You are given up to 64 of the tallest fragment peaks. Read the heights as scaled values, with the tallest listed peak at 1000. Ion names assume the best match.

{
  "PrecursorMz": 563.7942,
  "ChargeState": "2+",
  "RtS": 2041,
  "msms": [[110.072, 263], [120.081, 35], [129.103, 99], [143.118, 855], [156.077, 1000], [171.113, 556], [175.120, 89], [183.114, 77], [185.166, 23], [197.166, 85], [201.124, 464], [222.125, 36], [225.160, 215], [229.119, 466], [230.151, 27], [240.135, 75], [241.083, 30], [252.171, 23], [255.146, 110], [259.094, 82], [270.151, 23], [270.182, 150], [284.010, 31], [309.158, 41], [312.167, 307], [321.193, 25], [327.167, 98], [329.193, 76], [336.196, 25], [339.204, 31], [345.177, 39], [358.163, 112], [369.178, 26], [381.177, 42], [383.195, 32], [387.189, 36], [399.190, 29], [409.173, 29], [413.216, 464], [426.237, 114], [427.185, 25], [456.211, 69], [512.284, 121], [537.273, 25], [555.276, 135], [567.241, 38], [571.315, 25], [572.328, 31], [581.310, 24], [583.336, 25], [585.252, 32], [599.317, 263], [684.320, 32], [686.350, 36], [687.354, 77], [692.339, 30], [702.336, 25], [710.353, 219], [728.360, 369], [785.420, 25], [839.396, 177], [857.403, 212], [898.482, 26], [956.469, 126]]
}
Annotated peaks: immonium H = 110.072, a2 = 143.118, y1 = 156.077, b2 = 171.113, int. VT-H2O = 183.114, int. VT = 201.124, int. VE = 229.119, int. EE-H2O = 241.083, b3-H2O = 252.171, y2 = 255.146, int. EE = 259.094, b3 = 270.182, y3 = 312.167, int. SVTG = 345.177, int. VEE = 358.163, y4 = 413.216, y5 = 512.284, p-NH3^2 = 555.276, y6-H2O = 581.310, y6 = 599.317, y7-H2O = 710.353, y7 = 728.360, y8-H2O = 839.396, y8 = 857.403, y9 = 956.469
Best hit: GIVEESVTGVH
Est. probability: 99%
Modified residues: none | Chemical formula: C48H79N13O18 | Precursor mass error: +6.4 ppm | Explained intensity: 78% | Neutral mass: 1125.574 Da | Residues whose order the peaks leave open: G1-I2

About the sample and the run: Sample from Homo sapiens. Peptide fragmentation: HCD.